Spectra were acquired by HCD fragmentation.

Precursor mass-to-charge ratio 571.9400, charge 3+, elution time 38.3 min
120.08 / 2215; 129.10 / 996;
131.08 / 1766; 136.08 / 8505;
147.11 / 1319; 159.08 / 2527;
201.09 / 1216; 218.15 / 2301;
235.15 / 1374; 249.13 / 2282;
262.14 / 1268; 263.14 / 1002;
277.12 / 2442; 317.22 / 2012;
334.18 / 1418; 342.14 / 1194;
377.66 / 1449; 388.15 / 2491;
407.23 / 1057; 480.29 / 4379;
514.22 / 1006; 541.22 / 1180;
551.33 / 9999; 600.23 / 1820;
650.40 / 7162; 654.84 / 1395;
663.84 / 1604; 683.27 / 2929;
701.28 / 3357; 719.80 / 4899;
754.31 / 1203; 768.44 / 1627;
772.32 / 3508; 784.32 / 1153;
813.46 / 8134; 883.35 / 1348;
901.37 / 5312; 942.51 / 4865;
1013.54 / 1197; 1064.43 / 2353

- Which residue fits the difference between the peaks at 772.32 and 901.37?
  The residue matching the gap of 129.05 is glutamate (E), residue mass 129.04.

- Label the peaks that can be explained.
  y1 at 147.11 | y2 at 218.15 | y3 at 317.22 | y4 at 480.29 | y5 at 551.33 | y6 at 650.40 | y7 at 813.46 | y7 2+ at 407.23 | y8 at 942.51 | y9 at 1013.54 | y12 2+ at 663.84 | b2 at 159.08 | b5 at 388.15 | b7 at 600.23 | b8 at 701.28 | b9 at 772.32 | b10 at 901.37 | b11 at 1064.43 | y1-H2O at 129.10 | y12-H2O 2+ at 654.84 | b8-H2O at 683.27 | b9-H2O at 754.31 | b10-H2O at 883.35 | a2 at 131.08 | internal-AE at 201.09 | internal-YV-CO at 235.15 | internal-YV at 263.14 | internal-YVA at 334.18 | internal-PDTAE at 514.22 | immonium Y at 136.08

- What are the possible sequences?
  {"ASGGDPDTAEYVAYVAK": "99%"}

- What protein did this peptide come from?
  SHC-transforming protein 1 (SHC1, P29353), residues 263 to 279.

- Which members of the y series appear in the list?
  y1, y2, y3, y4, y5, y6, y7, y8, y9 and y12.

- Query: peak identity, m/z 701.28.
  The ion at m/z 701.28 is b8, corresponding to the first 8 residues (ASGGDPDT), charge 1+.

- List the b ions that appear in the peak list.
  b2, b5, b7, b8, b9, b10 and b11.